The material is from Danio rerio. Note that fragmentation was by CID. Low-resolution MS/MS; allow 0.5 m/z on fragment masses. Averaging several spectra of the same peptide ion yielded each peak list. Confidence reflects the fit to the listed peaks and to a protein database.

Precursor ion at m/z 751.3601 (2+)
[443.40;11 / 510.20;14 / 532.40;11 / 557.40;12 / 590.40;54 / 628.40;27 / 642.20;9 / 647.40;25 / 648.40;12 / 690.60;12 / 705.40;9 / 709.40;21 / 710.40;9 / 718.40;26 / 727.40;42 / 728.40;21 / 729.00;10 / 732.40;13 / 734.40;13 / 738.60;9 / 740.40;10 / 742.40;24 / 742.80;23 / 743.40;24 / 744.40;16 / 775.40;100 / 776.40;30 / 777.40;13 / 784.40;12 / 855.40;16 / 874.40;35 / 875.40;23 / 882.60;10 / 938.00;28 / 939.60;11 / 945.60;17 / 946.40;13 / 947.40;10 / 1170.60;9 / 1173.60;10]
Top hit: AEQDLAVGADAEGQK - 99%
Chemical formula: C61H100N18O26
Explained intensity: 61%
Bonds covered: 8 of 14
Order not fixed by the main ion series: A1-Q3, D4-L5, A11-E12, G13-K15
What each peak is:
y5	532.40
b5	557.40
b6	628.40
y6	647.40
y6 isotope	648.40
b7-18	709.40
y7	718.40
b7	727.40
b7 isotope	728.40
precursor-18(2+)	742.40
y8	775.40
y8 isotope	776.40
b8	784.40
b9	855.40
y9	874.40
y9 isotope	875.40
y10	945.60
y10 isotope	946.40
b12	1170.60
y12	1173.60